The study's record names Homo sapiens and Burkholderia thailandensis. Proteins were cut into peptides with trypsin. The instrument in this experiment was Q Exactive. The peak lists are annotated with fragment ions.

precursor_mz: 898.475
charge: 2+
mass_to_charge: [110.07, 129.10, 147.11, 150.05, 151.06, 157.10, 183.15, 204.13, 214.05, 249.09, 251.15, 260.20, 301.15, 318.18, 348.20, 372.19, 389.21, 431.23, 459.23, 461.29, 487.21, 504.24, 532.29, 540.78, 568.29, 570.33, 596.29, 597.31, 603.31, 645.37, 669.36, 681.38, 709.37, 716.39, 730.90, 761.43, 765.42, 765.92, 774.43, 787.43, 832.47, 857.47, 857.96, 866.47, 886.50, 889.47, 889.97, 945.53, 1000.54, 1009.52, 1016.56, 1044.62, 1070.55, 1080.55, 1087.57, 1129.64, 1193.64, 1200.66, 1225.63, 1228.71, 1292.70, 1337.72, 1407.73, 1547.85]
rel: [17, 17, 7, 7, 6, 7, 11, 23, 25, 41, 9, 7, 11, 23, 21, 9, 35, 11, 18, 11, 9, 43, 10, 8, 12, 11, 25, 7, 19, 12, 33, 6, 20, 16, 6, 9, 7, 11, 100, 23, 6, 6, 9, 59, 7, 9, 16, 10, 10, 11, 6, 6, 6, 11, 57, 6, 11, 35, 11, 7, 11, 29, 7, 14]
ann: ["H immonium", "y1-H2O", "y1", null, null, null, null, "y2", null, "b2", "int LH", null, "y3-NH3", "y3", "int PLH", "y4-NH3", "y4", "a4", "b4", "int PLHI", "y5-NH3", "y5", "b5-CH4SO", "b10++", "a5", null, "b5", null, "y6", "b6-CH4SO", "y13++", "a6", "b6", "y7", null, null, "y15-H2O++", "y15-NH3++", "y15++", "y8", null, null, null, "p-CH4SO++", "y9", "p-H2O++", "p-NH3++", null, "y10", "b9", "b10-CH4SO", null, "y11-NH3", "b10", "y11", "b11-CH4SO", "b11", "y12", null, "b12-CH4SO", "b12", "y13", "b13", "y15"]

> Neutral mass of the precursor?
Taking the proton mass 1.00728 off the m/z and then multiplying by 2 gives 1794.935 Da.

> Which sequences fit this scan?
TM(ox)PLHISNVALVDANGK
Assignment confidence: confident